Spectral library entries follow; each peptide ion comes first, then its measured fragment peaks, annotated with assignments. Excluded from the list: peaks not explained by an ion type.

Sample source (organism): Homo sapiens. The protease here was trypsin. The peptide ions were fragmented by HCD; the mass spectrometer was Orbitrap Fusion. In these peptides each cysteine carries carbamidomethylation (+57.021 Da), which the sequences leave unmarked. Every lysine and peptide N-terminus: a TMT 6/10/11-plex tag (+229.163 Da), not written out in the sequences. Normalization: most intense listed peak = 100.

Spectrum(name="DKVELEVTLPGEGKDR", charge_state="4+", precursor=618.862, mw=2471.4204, ions=[(175.118,67,"y1"),(201.122,12,"internal VT"),(230.170,90,"tag ion"),(345.196,12,"b1"),(351.730,17,"b2++"),(352.715,28,"y4++"),(401.264,14,"b3++"),(465.785,40,"b4++"),(485.763,10,"y7-NH3++"),(494.275,44,"y7++"),(522.326,24,"b5++"),(550.815,13,"y8++"),(586.847,100,"b6++"),(601.339,20,"y9++"),(614.607,17,"parent-NH3++++"),(636.382,38,"b7++"),(650.874,9,"y10++"),(677.901,35,"b8-H2O++"),(686.907,44,"b8++"),(734.435,9,"b9-H2O++"),(743.442,10,"b9++"),(766.772,14,"b15+++"),(771.942,14,"y12++"),(970.511,15,"y7-NH3"),(987.540,57,"y7"),(1082.611,12,"y8-H2O"),(1201.669,16,"y9")])
Certainty: near certain

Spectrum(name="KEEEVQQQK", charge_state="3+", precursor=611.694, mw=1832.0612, ions=[(230.170,100,"tag ion"),(358.739,22,"b2++"),(376.275,60,"y1"),(423.260,27,"b3++"),(487.780,100,"b4++"),(504.333,44,"y2"),(537.318,32,"b5++"),(601.342,39,"b6++"),(605.687,15,"parent-H2O+++"),(606.018,56,"parent-NH3+++"),(615.366,15,"y3-NH3"),(632.394,31,"y3"),(665.374,22,"b7++"),(729.398,11,"b8++"),(743.426,16,"y4-NH3"),(760.447,30,"y4"),(845.528,8,"b3"),(859.519,14,"y5"),(974.548,27,"b4"),(1073.634,22,"b5"),(1117.587,8,"y7")])
Certainty: near certain

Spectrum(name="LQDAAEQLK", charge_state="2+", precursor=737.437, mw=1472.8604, ions=[(230.169,100,"tag ion"),(244.092,2,"internal QD"),(258.107,2,"internal EQ"),(315.258,20,"a1"),(343.253,24,"b1"),(376.275,36,"y1"),(471.311,16,"b2"),(489.360,13,"y2"),(586.338,42,"b3"),(599.409,2,"y3-H2O"),(600.394,4,"y3-NH3"),(617.417,15,"y3"),(657.374,13,"b4"),(700.421,4,"a5"),(728.415,20,"b5"),(746.459,8,"y4"),(817.493,7,"y5"),(829.461,5,"a6"),(857.454,20,"b6"),(888.531,22,"y6"),(957.517,6,"a7"),(985.513,18,"b7"),(1003.562,8,"y7"),(1070.595,2,"a8"),(1098.605,9,"b8"),(1113.607,2,"y8-H2O"),(1114.597,4,"y8-NH3"),(1131.622,12,"y8")])
Certainty: near certain

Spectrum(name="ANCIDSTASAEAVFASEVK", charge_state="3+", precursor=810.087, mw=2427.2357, ions=[(120.080,19,"F immonium"),(230.170,97,"tag ion"),(273.212,22,"a1"),(288.120,9,"internal SAE"),(301.207,61,"b1"),(359.156,7,"internal ASAE"),(376.275,100,"y1"),(415.249,8,"b2"),(475.343,51,"y2"),(575.278,28,"b3"),(604.387,18,"y3"),(688.365,48,"b4"),(691.418,53,"y4"),(762.455,34,"y5"),(803.388,27,"b5"),(890.424,32,"b6"),(909.524,39,"y6"),(973.456,10,"b7-H2O"),(991.476,12,"b7"),(1008.595,7,"y7"),(1062.510,25,"b8"),(1349.619,11,"b11"),(1420.666,13,"b12")])
Certainty: near certain

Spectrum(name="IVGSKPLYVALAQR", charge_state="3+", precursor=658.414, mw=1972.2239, ions=[(136.075,9,"Y immonium"),(158.092,6,"y1-NH3"),(175.118,43,"y1"),(183.149,5,"internal PL-CO"),(200.103,6,"internal AQ"),(211.144,5,"internal PL"),(230.169,100,"tag ion"),(286.150,11,"y2-NH3"),(315.258,24,"a1"),(343.253,40,"b1"),(357.186,8,"y3-NH3"),(374.211,11,"y3"),(442.320,16,"b2"),(472.319,37,"b5++"),(499.342,8,"b3"),(502.319,4,"internal GSK"),(558.328,13,"y5"),(577.388,30,"b7++"),(586.370,7,"b4"),(708.454,31,"b9++"),(743.971,34,"b10++"),(766.462,15,"y12++"),(766.958,17,"y12++ isotope"),(800.515,10,"b11++"),(815.994,29,"y13++"),(820.462,13,"y7"),(900.054,6,"b13++"),(933.555,6,"y8"),(1030.602,49,"y9")])
Certainty: near certain